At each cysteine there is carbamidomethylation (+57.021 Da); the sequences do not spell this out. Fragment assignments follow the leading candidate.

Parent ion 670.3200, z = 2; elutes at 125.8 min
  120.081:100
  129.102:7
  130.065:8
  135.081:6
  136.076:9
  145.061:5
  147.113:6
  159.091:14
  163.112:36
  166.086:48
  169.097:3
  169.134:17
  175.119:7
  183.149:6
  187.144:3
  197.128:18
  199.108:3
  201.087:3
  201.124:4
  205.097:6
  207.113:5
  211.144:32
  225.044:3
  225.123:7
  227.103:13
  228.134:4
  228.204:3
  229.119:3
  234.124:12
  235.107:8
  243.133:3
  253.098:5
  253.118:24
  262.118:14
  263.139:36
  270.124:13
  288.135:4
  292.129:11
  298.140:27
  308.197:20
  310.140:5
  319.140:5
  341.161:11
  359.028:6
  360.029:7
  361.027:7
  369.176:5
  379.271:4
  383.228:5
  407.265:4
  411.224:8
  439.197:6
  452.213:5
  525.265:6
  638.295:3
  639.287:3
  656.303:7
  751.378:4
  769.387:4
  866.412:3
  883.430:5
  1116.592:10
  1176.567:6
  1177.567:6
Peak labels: [(166.086, "y1+ +F"), (253.118, "y2+ +S"), (310.140, "y3+ +G"), (288.135, "b2+ +WT"), (656.303, "b6+"), (769.387, "b7+ +I"), (883.430, "b8+ +N"), (235.107, "y2-H2O+"), (292.129, "y3-H2O+"), (439.197, "y4-H2O+"), (270.124, "b2-H2O+"), (341.161, "b3-H2O+"), (638.295, "b6-H2O+"), (751.378, "b7-H2O+"), (866.412, "b8-NH3+"), (298.140, "int APE"), (319.140, "int NFG"), (369.176, "int APEA"), (411.224, "int PEAI"), (525.265, "int PEAIN"), (120.081, "imm(F)"), (159.091, "imm(W)")]
Peptide call: WTAPEAINFGSF - 0.99
Modified residues: none; Elemental formula: C64H86N14O18; Theoretical neutral mass: 1338.6245 Da; Share of listed intensity explained: 46%; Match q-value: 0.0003; Neutral mass: 1338.625 Da; Order not fixed by the main ion series: W1-T2, A3-A6

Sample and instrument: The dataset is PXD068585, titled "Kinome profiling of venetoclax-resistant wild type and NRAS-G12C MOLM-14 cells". The sample comes from Homo sapiens. The study asks how acute myeloid leukemia cells become resistant to venetoclax and gilteritinib, with RAS pathway stimulation as the suspected cause. Kinome profiling by multiplexed kinase inhibitor bead enrichment compared MOLM-14 cells with wild type or G12C-mutant NRAS, either treatment-naive or venetoclax resistant. Sample details: strain: MOLM-14; material: cells; genotype: NRAS G12C; extract: multiplexed kinase inhibitor bead enrichment. The sample was digested using trypsin. Instrument and fragmentation method: Q Exactive HF, HCD.